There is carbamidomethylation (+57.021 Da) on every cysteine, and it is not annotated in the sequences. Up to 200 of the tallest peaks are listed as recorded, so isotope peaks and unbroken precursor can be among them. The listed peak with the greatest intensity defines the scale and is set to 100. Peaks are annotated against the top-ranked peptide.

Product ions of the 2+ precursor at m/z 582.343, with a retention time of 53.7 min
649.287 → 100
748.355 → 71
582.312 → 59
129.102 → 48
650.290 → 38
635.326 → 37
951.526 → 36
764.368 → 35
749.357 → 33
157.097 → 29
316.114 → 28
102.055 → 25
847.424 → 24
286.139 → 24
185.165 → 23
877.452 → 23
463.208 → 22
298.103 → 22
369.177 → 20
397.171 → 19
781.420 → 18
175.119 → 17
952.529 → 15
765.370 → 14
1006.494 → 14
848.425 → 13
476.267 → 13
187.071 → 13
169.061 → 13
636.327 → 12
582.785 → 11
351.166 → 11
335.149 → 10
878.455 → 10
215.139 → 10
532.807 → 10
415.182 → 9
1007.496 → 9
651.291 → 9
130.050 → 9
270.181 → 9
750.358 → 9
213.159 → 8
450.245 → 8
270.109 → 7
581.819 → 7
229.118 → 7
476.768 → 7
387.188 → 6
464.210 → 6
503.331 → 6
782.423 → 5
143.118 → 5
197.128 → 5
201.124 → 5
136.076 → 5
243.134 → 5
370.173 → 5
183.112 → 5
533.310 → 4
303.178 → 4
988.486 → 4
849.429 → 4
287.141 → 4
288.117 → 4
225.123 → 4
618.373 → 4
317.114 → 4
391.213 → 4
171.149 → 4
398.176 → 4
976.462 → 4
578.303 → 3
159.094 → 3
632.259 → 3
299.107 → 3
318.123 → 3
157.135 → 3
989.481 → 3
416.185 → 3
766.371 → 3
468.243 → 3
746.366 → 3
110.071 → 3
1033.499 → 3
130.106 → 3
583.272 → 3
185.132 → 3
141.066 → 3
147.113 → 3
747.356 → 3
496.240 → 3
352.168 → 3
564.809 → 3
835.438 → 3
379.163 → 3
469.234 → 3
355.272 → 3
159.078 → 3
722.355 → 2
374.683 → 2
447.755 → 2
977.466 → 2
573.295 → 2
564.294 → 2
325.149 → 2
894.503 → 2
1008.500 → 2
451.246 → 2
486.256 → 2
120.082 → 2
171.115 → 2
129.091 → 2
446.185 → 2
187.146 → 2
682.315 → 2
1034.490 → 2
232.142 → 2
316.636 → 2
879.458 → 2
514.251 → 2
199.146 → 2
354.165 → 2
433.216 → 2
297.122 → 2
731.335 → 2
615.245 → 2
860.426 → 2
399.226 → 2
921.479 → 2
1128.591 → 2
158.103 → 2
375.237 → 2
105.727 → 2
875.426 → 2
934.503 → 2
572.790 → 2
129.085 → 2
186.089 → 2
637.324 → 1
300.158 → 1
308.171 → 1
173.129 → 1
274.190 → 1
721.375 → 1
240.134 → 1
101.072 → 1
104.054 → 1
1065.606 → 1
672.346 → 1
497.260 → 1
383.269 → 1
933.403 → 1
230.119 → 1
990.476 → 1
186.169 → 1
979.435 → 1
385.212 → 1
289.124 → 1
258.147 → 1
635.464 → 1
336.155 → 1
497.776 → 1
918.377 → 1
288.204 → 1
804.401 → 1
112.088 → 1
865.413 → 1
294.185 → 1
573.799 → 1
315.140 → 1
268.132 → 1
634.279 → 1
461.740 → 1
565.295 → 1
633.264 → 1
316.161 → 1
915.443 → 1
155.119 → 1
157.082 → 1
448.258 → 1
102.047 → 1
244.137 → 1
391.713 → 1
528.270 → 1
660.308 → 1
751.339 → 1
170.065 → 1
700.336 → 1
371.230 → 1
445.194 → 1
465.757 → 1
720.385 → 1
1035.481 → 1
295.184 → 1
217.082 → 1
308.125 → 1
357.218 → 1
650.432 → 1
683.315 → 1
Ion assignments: {"112.088": "immonium R-NH3", "136.076": "immonium Y", "175.119": "y(1)", "185.165": "a(2)", "186.169": "a(2) 13C", "213.159": "b(2)", "270.181": "b(3)", "355.272": "a(4)", "375.237": "y(3)", "383.269": "b(4)", "391.213": "y(6) 2+", "391.713": "y(6) 2+ 13C", "447.755": "y(7) 2+", "448.258": "y(7) 2+ 13C", "476.267": "y(8) 2+", "476.768": "y(8) 2+ 13C", "503.331": "y(4)", "532.807": "y(9) 2+", "533.310": "y(9) 2+ 13C", "781.420": "y(6)", "782.423": "y(6) 13C", "894.503": "y(7)", "934.503": "y(8)-NH3", "951.526": "y(8)", "952.529": "y(8) 13C"}
Shortlist: {"VIGIYDKLSR": "near certain, 99%"}
Modifications: none
Molecular formula: C53H90N14O15
Matched intensity: 14%
Bond coverage: 7 of 9
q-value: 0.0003
Observed mass: 1162.671 Da
Likely also present: GVELEGQFQR (2+, m/z 581.80): b(2) 157.097, b(3) 286.139, y(2) 303.178, b(4) 399.226, y(3) 450.245, b(5) 528.270, y(4) 578.303, y(5) 635.326, y(6) 764.368, y(7) 877.452, y(8) 1006.494

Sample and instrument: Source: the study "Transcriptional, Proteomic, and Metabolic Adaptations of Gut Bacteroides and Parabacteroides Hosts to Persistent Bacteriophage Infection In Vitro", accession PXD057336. Peptides were generated by digestion with trypsin. How were the spectra acquired? On Orbitrap Exploris 480, using HCD.